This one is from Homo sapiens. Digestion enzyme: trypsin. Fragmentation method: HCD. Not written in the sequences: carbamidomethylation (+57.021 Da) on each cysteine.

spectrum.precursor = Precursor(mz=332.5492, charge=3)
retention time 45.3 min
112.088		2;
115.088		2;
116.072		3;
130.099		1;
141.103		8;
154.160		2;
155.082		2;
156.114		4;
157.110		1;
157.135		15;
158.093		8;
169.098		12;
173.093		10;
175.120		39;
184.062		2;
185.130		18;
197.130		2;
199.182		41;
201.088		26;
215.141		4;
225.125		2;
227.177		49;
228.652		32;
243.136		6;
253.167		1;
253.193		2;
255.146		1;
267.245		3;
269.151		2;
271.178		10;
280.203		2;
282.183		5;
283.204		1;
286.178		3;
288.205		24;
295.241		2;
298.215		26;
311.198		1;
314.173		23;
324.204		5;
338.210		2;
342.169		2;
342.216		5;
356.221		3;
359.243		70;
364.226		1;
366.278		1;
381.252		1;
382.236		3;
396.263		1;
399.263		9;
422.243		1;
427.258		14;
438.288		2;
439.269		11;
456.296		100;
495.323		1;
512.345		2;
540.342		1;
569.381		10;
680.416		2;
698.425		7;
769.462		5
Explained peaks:
ion	m/z
y1 +R	175.120
y2 +L	288.205
y3 +A	359.243
y4 +P	456.296
y4²⁺	228.652
y5 +L	569.381
y6 +E	698.425
y7 +A	769.462
b2 +LL	227.177
b3 +A	298.215
b4 +E	427.258
b5 +L	540.342
y1-H2O	157.110
y1-NH3	158.093
y2-NH3	271.178
y3-NH3	342.216
y4-H2O	438.288
y4-NH3	439.269
y6-H2O	680.416
b3-H2O	280.203
a2	199.182
a4	399.263
a5	512.345
internal-PA-CO	141.103
internal-LA-CO	157.135
internal-PA	169.098
internal-AE-CO	173.093
internal-LA	185.130
internal-AE	201.088
internal-EL-CO	215.141
internal-EL-H2O	225.125
internal-EL	243.136
internal-LPA	282.183
internal-LAE	314.173
imm. R-NH3	112.088
Top hit: LLAELPALR
Estimated confidence: near certain
Not ruled out: none
PTMs: none
Theoretical neutral mass: 994.6175 Da
Precursor error: +8.3 ppm
Matched intensity: 92%
Bond coverage: 7 of 8
Protein: Nyctalopin (NYX, Q9GZU5)
Observed mass: 994.626 Da